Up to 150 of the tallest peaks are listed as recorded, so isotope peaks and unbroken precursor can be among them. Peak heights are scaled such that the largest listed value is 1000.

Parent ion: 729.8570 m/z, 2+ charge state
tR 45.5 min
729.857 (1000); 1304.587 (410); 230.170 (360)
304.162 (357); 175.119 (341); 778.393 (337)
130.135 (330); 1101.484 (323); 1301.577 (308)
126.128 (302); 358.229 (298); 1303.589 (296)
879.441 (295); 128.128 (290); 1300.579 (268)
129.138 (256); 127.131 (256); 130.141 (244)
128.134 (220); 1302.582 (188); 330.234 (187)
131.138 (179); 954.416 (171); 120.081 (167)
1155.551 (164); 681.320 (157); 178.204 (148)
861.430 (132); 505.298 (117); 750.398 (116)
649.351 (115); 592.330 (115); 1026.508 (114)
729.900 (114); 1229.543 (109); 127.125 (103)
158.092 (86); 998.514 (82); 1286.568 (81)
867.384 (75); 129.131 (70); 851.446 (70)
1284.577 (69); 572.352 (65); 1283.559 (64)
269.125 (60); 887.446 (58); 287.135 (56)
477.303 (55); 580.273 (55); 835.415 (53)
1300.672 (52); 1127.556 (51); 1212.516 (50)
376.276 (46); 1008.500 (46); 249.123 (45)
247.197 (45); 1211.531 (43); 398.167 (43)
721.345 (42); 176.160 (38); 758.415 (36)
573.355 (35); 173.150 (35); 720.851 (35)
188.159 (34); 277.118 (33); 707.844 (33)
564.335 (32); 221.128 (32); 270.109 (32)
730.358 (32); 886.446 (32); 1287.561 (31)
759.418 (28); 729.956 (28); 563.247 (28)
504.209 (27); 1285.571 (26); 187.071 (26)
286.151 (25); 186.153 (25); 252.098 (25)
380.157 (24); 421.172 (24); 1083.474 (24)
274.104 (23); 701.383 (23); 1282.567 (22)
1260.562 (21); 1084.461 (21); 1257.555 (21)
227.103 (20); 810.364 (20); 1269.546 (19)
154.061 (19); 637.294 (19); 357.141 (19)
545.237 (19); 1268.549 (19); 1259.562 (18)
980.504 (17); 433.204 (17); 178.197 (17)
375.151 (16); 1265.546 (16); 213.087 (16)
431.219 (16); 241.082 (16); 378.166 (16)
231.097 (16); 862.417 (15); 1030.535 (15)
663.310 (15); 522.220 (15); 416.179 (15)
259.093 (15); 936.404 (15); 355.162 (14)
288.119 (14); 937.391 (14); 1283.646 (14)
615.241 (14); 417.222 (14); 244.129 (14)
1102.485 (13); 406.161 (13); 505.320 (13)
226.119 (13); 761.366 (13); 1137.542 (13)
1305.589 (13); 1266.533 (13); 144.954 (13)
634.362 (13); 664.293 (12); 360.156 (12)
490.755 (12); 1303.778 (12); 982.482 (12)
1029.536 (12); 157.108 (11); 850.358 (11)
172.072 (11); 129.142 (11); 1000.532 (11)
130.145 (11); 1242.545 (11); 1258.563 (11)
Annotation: 175.119 y1 +R, 304.162 y2 +E, 433.204 y3 +E, 580.273 y4 +F, 681.320 y5 +T, 810.364 y6 +E, 867.384 y7 +G, 954.416 y8 +S, 1101.484 y9 +F, 358.229 b1 +(tmt)-Q, 505.298 b2 +F, 592.330 b3 +S, 649.351 b4 +G, 778.393 b5 +E, 879.441 b6 +T, 1026.508 b7 +F, 1155.551 b8 +E, 157.108 y1-H2O, 158.092 y1-NH3, 286.151 y2-H2O, 287.135 y2-NH3, 416.179 y3-NH3, 563.247 y4-NH3, 663.310 y5-H2O, 664.293 y5-NH3, 850.358 y7-NH3, 936.404 y8-H2O, 937.391 y8-NH3, 1083.474 y9-H2O, 1084.461 y9-NH3, 761.366 b5-NH3, 861.430 b6-H2O, 862.417 b6-NH3, 1008.500 b7-H2O, 1137.542 b8-H2O, 330.234 a1, 477.303 a2, 564.335 a3, 750.398 a5, 851.446 a6, 998.514 a7, 1127.556 a8, 720.851 precursor-H2O 2+, 721.345 precursor-NH3 2+, 729.857 precursor 2+, 187.071 internal GE, 213.087 internal ET-H2O, 221.128 internal TF-CO, 231.097 internal ET, 241.082 internal EE-H2O, 249.123 internal TF, 259.093 internal EE, 270.109 internal GET-H2O, 274.104 internal SGE, 277.118 internal FE, 288.119 internal GET, 360.156 internal ETF-H2O, 375.151 internal SGET, 378.166 internal ETF, 406.161 internal FEE, 421.172 internal FSGE, 120.081 immonium F, 230.170 intact tag, 126.128 reporter, 127.125 reporter, 127.131 reporter, 128.128 reporter, 128.134 reporter, 129.131 reporter, 129.138 reporter, 129.142 reporter, 130.135 reporter, 130.141 reporter, 130.145 reporter, 131.138 reporter, 730.358 precursor 2+ 13C, 1102.485 y9 13C
Plausible peptides:
1. (tmt)-QFSGETFEER (very strong)
Elemental formula: C61[13C]4H96N15[15N]O22 | Monoisotopic mass: 1457.6990 Da | Precursor mass error: +0.3 ppm | Organism: Mus musculus | Residues the ladder does not order: none

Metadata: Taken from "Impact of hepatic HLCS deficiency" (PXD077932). The sample derives from Mus musculus. Study of how liver-specific loss of the biotin ligase Hlcs, which removes all biotin-dependent carboxylation, changes the liver proteome. Livers of 24 h fasted Hlcs floxed mice injected with eGFP (control) or iCre virus were pooled in one TMT 10-plex set and fractionated into 24 fractions. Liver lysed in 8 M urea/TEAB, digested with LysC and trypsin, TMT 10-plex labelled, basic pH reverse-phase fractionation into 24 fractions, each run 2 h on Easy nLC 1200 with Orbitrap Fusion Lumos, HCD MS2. Conditions of this sample: run type: fraction series; material: liver; genotype: Hlcs floxed; time: 24 h fasted; tmt mix: eGFP-injected control and iCre-injected Hlcs liver knockout; fraction: 12. Enzyme: trypsin. Setup: Orbitrap Fusion Lumos, HCD.